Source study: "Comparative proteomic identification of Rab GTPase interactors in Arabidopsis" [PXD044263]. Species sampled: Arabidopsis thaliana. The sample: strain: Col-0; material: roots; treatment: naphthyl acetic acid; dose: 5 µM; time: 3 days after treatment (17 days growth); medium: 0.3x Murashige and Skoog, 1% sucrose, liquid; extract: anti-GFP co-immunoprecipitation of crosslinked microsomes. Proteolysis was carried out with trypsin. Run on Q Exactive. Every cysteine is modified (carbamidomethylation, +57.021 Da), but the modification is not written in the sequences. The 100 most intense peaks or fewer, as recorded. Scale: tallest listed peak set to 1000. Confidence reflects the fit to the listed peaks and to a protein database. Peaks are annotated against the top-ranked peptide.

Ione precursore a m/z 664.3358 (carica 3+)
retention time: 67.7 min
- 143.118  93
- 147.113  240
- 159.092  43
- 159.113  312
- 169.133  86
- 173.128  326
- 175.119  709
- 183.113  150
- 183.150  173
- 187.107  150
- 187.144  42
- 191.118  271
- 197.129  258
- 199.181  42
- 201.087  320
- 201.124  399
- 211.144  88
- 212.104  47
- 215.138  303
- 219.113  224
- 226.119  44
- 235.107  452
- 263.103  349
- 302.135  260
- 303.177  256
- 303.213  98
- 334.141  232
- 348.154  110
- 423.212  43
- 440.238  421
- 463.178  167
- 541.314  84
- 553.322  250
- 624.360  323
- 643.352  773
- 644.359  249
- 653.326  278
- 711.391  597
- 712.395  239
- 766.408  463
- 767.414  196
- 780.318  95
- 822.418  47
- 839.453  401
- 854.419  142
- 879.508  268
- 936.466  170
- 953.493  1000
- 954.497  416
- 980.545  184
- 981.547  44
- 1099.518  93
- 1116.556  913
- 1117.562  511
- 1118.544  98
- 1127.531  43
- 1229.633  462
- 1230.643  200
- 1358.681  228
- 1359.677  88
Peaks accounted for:
internal SV-CO: 159.11
a2: 173.13
y1: 175.12
b2-H2O: 183.11
internal SV: 187.11
internal FA-CO: 191.12
internal AE: 201.09
b2: 201.12
internal FA: 219.11
internal DF-CO: 235.11
internal DF: 263.10
internal SVD: 302.14
y2: 303.18
internal DFA: 334.14
internal FAE: 348.15
y3-NH3: 423.21
y3: 440.24
y4: 553.32
y5: 624.36
y6: 711.39
y6 iso1: 712.40
y7-NH3: 822.42
y7: 839.45
y8-NH3: 936.47
y8: 953.49
y8 iso1: 954.50
y9: 1116.56
y9 iso1: 1117.56
y10: 1229.63
y10 iso1: 1230.64
y11: 1358.68
y11 iso1: 1359.68
Proposed sequence: LSVDFAELYNQSALHQR, probability 0.99
PTMs: none | Explained intensity: 70%